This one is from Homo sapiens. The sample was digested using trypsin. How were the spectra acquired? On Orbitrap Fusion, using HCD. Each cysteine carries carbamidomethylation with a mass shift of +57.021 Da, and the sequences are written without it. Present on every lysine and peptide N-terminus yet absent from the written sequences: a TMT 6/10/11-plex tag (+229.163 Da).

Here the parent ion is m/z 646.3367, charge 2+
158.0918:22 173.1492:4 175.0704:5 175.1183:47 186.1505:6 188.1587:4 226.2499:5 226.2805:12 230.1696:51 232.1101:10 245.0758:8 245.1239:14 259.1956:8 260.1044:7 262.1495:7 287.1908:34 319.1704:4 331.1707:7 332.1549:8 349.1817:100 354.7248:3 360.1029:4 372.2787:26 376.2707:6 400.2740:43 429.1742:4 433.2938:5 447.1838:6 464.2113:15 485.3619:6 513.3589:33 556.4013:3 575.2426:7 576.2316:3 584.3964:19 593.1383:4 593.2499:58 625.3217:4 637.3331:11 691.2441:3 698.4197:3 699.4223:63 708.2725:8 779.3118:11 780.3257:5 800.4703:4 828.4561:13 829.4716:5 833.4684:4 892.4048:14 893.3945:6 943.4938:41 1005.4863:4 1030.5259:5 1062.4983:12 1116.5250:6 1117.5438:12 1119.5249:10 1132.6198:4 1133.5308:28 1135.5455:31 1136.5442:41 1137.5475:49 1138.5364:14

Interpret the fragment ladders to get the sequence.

The 2+ precursor ion, m/z 646.3367, has neutral mass 1290.659 Da.

y series (read from the C-terminus; start 19.018, water plus a proton):
y1 175.1183: +156.1005 = R
y2 262.1495: +87.0312 = S
y3 349.1817: +87.0322 = S
y4 464.2113: +115.0296 = D
y5 593.2499: +129.0386 = E
y6 708.2725: +115.0226 = D
y7 779.3118: +71.0393 = A
y8 892.4048: +113.0930 = L/I
y9 1005.4863: +113.0815 = L/I
The whole peptide (MH+) lies 286.18 above the last y ion, matching G with the terminal +229.16

b ladder, read from the N-terminal end, beginning with a proton (1.007):
b1 287.1908: +286.1835 = G with the terminal +229.16
b2 400.2740: +113.0832 = L/I
b3 513.3589: +113.0849 = L/I
b4 584.3964: +71.0375 = A
b5 699.4223: +115.0259 = D
b6 828.4561: +129.0338 = E
b7 943.4938: +115.0377 = D
b8 1030.5259: +87.0321 = S
b9 1117.5438: +87.0179 = S
MH+ - H2O - last b ion: 156.11 = R

For the matched peptide, GILADEDSSR, the calculated mass is 1290.662 Da. The masses do not tell L from I, so that choice is not read from the ladders.

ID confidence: 0.99
Ions assigned:
349.18 y3
699.42 b5
593.25 y5
230.17 tag ion
175.12 y1
400.27 b2
943.49 b7
287.19 b1
513.36 b3
372.28 a2
158.09 y1-NH3
584.40 b4
464.21 y4
245.12 y2-NH3
892.40 y8
828.46 b6
1117.54 b9
779.31 y7
637.33 p-H2O(2+)
259.20 a1
245.08 int DE
332.15 y3-NH3
708.27 y6
331.17 y3-H2O
262.15 y2
575.24 y5-H2O
485.36 a3
447.18 y4-NH3
1030.53 b8
175.07 int SS
1005.49 y9
360.10 int DED
800.47 a6
556.40 a4
691.24 y6-NH3
576.23 y5-NH3